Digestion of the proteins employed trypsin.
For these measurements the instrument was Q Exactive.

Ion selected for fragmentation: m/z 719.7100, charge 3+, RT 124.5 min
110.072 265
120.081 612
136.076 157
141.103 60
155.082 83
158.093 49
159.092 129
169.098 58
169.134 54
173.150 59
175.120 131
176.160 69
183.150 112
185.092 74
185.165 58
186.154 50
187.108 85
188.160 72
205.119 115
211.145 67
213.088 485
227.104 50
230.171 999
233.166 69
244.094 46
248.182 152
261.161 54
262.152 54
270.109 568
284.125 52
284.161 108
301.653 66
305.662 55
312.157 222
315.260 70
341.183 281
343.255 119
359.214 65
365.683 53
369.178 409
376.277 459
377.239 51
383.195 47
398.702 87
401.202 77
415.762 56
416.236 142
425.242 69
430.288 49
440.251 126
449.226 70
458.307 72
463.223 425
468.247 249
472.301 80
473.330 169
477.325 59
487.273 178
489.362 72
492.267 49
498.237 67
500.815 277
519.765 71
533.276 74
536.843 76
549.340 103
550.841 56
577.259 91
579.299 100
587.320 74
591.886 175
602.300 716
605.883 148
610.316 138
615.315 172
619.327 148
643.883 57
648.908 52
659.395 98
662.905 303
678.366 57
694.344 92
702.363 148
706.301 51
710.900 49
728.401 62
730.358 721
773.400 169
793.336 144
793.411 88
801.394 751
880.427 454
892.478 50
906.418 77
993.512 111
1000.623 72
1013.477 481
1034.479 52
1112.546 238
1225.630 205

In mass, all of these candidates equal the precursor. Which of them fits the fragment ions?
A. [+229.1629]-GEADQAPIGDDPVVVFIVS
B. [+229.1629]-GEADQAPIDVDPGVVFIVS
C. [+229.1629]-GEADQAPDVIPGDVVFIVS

Answer: C
Matched b and y ion counts: 6 for A, 7 for B and 9 for C.

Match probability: 99%
What each peak is: 205.119 y2; 416.236 b2; 487.273 b3; 602.300 b4; 730.358 b5; 801.394 b6; 1013.477 b8; 1112.546 b9; 1225.630 b10; 187.108 y2-H2O; 702.363 a5; 773.400 a6; 270.109 internal PGD; 284.125 internal APD; 312.157 internal PDV; 369.178 internal PGDV; 383.195 internal APDV; 425.242 internal PDVI; 468.247 internal PGDVV; 615.315 internal PGDVVF; 120.081 immonium F; 230.171 intact tag